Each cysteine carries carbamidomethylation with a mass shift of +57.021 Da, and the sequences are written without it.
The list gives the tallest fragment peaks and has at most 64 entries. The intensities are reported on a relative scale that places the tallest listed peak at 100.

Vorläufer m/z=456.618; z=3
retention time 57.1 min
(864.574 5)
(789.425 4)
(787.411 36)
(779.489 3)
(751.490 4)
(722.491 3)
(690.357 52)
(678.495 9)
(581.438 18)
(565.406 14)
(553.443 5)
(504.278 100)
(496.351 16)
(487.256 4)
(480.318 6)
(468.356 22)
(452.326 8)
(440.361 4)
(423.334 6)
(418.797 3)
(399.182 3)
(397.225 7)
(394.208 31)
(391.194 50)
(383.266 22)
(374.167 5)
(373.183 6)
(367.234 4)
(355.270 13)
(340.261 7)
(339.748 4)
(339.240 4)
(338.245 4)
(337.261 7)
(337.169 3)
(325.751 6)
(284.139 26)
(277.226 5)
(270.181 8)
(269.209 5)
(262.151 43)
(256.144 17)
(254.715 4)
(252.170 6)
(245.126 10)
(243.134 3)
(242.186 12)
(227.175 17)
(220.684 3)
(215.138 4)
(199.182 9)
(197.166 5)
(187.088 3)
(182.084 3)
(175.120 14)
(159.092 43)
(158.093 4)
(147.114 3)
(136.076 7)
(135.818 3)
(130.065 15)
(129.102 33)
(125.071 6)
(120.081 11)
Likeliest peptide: LKLLLPWLESR - 0.98
Formula: C66H110N16O15 | Share of listed intensity explained: 73% | Bond coverage: 9 of 10 | Precursor neutral mass: 1366.832 Da | Order not shown by the fragments: L1-K2
Interpreted peaks:
175.120	y1
262.151	y2
391.194	y3
504.278	y4
690.357	y5
787.411	y6
394.208	y6++
242.186	b2
355.270	b3
468.356	b4
581.438	b5
678.495	b6
339.748	b6++
864.574	b7
158.093	y1-NH3
245.126	y2-NH3
373.183	y3-H2O
374.167	y3-NH3
487.256	y4-NH3
337.169	y5-NH3++
337.261	b3-H2O
338.245	b3-NH3
440.361	a4
553.443	a5
199.182	internal LL-CO
215.138	internal LE-CO
227.175	internal LL
243.134	internal LE
256.144	internal PW-CO
284.139	internal PW
340.261	internal LLL
397.225	internal LPW
159.092	imm(W)

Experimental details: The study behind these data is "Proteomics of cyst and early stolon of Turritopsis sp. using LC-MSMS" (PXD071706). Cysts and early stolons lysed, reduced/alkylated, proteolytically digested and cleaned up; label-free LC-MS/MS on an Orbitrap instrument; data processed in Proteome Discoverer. Experimental condition: organism: Turritopsis sp; material: cyst; treatment: mechanical injury. Protease: trypsin. Tandem mass spectra were obtained on LTQ Orbitrap by means of HCD fragmentation.